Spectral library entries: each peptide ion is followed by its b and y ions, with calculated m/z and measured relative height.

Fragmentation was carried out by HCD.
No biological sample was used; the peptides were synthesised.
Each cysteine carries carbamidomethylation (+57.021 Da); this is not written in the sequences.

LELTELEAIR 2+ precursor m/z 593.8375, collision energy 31
175.1190 / 33 y1
243.1339 / 100 b2
288.2030 / 7 y2
356.2180 / 8 b3
359.2401 / 14 y3
416.2322 / 1 y7^2
457.2657 / 7 b4
472.7742 / 1 y8^2
488.2827 / 18 y4
586.3083 / 2 b5
601.3668 / 37 y5
699.3923 / 1 b6
730.4094 / 28 y6
831.4570 / 89 y7
944.5411 / 66 y8
1012.5561 / 1 b9
1073.5837 / 23 y9

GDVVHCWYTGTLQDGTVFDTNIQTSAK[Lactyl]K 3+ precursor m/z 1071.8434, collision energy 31
147.1128 / 20 y1
174.1181 / 1 y2^2
272.1241 / 5 b3
347.2289 / 47 y2
371.1925 / 7 b4
418.2660 / 13 y3
481.2693 / 1 y8^2
505.2980 / 24 y4
508.2514 / 25 b5
588.2505 / 3 b10^2
606.3457 / 48 y5
662.8408 / 16 y11^2
734.4043 / 58 y6
759.3457 / 3 b13^2
791.4096 / 4 y14^2
845.3699 / 20 b15^2
847.4883 / 12 y7
961.5313 / 17 y8
969.4944 / 1 y17^2
1020.0182 / 13 y18^2
1062.5790 / 41 y9
1175.4939 / 22 b10
1177.6060 / 66 y10
1180.5845 / 4 y21^2
1276.5415 / 10 b11
1324.6743 / 100 y11
1389.6256 / 1 b12
1423.7427 / 13 y12
1517.6842 / 1 b13
1521.2373 / 1 y26^2
1524.7904 / 6 y13
1581.8119 / 7 y14
1689.7325 / 7 b15
1696.8389 / 13 y15
1824.8973 / 1 y16

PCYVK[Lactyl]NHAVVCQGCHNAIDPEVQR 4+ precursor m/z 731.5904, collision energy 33
175.1190 / 11 y1
303.1775 / 3 y2
314.6743 / 1 y5^2
372.1878 / 1 y6^2
402.2459 / 7 y3
510.2393 / 13 b12^3
589.7993 / 4 y10^2
628.3413 / 100 y5
743.3682 / 15 y6
856.4523 / 11 y7
927.4894 / 16 y8
1041.5323 / 15 y9
1102.5078 / 2 y19^2
1178.5913 / 5 y10
1395.6434 / 1 y12

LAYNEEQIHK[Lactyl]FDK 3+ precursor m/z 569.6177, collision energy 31
147.1128 / 100 y1
185.1284 / 13 b2
262.1397 / 3 y2
348.1918 / 1 b3
373.6952 / 1 y5^2
409.2082 / 3 y3
430.2372 / 1 y6^2
609.3243 / 6 y4
623.3091 / 2 y9^2
680.3306 / 11 y10^2
746.3832 / 16 y5
761.8622 / 4 y11^2
797.3808 / 4 y12^2
859.4672 / 6 y6
961.4625 / 4 b8
987.5258 / 1 y7
1116.5684 / 6 y8
1245.6110 / 4 y9

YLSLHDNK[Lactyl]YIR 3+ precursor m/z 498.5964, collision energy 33
175.1190 / 18 y1
277.1547 / 18 b2
288.2030 / 7 y2
364.1867 / 1 b3
451.2664 / 14 y3
477.2708 / 1 b4
509.2592 / 100 y7^2
565.8013 / 9 y8^2
609.3173 / 30 y9^2
651.3824 / 7 y4
665.8593 / 13 y10^2
765.4254 / 29 y5
843.3995 / 3 b7
880.4523 / 69 y6
1017.5112 / 30 y7
1043.5156 / 2 b8
1130.5953 / 2 y8
1217.6273 / 1 y9

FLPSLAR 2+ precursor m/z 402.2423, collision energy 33
175.1190 / 33 y1
246.1561 / 4 y2
261.1598 / 7 b2
272.1661 / 25 y5^2
359.2401 / 13 y3
446.2722 / 53 y4
543.3250 / 100 y5
656.4090 / 2 y6